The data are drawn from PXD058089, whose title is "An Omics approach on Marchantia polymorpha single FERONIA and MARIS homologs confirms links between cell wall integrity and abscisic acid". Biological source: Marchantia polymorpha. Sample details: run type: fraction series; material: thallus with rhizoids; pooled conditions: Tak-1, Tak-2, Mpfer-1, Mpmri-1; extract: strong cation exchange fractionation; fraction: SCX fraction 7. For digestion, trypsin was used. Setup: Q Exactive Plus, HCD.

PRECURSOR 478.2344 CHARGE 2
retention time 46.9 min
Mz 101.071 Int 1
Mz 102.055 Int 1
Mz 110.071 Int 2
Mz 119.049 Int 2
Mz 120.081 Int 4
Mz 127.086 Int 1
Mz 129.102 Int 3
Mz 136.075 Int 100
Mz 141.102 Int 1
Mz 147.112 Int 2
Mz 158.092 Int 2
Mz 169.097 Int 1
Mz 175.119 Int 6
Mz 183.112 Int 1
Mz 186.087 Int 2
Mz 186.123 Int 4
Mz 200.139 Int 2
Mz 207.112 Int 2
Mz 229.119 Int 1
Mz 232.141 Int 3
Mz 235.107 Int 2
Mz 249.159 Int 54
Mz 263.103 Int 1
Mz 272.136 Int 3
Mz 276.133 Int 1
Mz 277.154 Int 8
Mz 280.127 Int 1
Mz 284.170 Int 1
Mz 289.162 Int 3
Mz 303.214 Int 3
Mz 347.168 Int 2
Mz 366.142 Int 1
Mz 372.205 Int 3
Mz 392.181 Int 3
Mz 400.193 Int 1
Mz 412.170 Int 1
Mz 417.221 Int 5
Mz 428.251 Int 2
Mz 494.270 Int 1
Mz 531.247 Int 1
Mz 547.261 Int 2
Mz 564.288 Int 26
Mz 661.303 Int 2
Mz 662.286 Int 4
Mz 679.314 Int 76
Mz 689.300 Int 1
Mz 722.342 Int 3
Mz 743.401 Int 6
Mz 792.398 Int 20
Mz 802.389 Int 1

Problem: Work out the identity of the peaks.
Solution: immonium Q 101.071; immonium F 120.081; immonium Y 136.075; y1-NH3 158.092; y1 175.119; int. LD 229.119; int. DF-CO 235.107; a2 249.159; int. DF 263.103; y2-NH3 272.136; int. FQ 276.133; b2 277.154; y2 289.162; b3 392.181; y3-NH3 400.193; y3 417.221; y4-NH3 547.261; y4 564.288; y5-H2O 661.303; y5-NH3 662.286; y5 679.314; y6 792.398

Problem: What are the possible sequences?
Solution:
* YLDFQNR [0.99]